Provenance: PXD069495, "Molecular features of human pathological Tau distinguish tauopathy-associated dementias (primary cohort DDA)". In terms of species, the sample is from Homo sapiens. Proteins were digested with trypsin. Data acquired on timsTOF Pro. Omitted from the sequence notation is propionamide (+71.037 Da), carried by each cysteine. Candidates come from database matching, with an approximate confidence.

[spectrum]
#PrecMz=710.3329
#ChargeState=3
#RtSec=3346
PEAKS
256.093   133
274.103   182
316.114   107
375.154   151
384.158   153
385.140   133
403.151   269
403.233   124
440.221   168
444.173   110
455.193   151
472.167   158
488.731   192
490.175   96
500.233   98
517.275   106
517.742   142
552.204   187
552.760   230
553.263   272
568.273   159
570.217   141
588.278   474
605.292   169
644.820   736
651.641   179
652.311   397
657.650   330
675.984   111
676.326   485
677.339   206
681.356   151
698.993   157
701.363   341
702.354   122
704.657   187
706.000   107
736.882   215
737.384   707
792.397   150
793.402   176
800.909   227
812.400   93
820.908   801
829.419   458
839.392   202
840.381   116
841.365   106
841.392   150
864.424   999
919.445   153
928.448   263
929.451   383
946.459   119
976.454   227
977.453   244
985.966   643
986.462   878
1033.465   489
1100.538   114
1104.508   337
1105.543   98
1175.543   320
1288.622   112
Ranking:
1) SADES[Dehydrated]GQALLAAGHYASDEVR (70%)
2) SADE[Dehydrated]SGQALLAAGHYASDEVR (15%)
From protein: Spectrin alpha chain, non-erythrocytic 1 (SPTAN1, Q13813)
Assigned peaks for the first candidate: 403.233: y3, 605.292: y5, 676.326: y6, 839.392: y7, 976.454: y8, 488.731: y8^2, 1033.465: y9, 1104.508: y10, 552.760: y10^2, 1175.543: y11, 588.278: y11^2, 1288.622: y12, 644.820: y12^2, 701.363: y13^2, 736.882: y14^2, 800.909: y15^2, 829.419: y16^2, 928.448: y18^2, 985.966: y19^2, 657.650: y19^3, 274.103: b3, 403.151: b4, 472.167: b5, 841.365: b9, 792.397: y15-NH3^2, 820.908: y16-NH3^2, 919.445: y18-H2O^2, 977.453: y19-NH3^2, 256.093: b3-H2O, 385.140: b4-H2O, 375.154: a4, 444.173: a5, 704.657: prec-NH3^3, 316.114: int(ADE), 553.263: y10^2 13C, 986.462: y19^2 13C